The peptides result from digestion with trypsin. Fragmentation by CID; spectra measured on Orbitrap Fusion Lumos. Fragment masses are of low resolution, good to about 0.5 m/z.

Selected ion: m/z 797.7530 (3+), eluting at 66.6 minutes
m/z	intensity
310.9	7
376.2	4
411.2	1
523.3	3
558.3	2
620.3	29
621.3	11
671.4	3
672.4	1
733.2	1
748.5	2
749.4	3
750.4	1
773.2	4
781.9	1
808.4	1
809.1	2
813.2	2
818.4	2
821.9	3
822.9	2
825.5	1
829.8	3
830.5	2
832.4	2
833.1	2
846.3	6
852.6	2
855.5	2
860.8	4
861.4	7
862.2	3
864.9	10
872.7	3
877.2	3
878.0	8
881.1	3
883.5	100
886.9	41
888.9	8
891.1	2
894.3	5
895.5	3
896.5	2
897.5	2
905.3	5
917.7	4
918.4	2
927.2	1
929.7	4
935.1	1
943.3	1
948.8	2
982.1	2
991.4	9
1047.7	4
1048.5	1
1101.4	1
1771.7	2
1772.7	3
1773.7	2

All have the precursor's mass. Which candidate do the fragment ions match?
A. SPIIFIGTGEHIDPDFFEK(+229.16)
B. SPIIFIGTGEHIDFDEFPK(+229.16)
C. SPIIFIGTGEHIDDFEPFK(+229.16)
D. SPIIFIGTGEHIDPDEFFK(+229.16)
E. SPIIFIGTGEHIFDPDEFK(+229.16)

Select C (SPIIFIGTGEHIDDFEPFK(+229.16)).

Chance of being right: 0.99
Ions assigned: y1 376.2; y2 523.3; y3 620.3; y3^2 310.9; y4 749.4; y13^2 860.8; y14^2 917.7; y15^2 991.4; y16^2 1047.7; b4 411.2; b5 558.3; b6 671.4; b14^2 748.5; b15^2 821.9; b16^2 886.9; y3 isotope 621.3; b6 isotope 672.4; y4 isotope 750.4